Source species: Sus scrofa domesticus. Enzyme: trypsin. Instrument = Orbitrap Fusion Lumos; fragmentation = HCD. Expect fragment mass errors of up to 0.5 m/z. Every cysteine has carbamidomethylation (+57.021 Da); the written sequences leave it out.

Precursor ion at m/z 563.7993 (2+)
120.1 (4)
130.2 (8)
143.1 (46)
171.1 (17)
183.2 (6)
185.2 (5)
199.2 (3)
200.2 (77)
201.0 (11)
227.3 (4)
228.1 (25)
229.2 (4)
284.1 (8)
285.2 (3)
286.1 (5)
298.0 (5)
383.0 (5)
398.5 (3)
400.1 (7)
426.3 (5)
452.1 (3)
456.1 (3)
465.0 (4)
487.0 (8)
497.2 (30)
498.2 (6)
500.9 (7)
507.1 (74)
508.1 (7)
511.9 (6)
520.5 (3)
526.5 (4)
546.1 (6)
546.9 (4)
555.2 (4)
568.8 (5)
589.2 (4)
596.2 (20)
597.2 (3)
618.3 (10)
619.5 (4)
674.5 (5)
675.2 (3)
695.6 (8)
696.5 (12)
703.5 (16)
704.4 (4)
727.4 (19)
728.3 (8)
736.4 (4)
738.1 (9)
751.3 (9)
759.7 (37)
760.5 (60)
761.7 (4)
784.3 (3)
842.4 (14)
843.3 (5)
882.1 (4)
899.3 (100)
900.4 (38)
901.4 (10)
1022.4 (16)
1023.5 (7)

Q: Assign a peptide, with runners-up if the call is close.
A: NLGDMVAQLR[Label:13C(6)15N(4)]
Estimated confidence: 99%

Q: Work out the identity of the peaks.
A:
* 899.3 = y8
* 200.2 = a2
* 507.1 = y9^2
* 900.4 = y8 iso1
* 497.2 = y4
* 228.1 = b2
* 596.2 = y5
* 727.4 = y6
* 842.4 = y7
* 728.3 = y6 iso1
* 400.1 = b4
* 498.2 = y4 iso1
* 843.3 = y7 iso1
* 426.3 = y3
* 298.0 = y2
* 185.2 = y1
* 597.2 = y5 iso1

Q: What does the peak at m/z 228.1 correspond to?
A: That peak, m/z 228.1, is b2: the first 2 residues (NL), charge 1+.

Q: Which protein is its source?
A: Interleukin-17B (A0A8D0SVU4), residues 119 to 128 (other genes whose proteins hold it: 9).

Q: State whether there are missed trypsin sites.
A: No site was missed.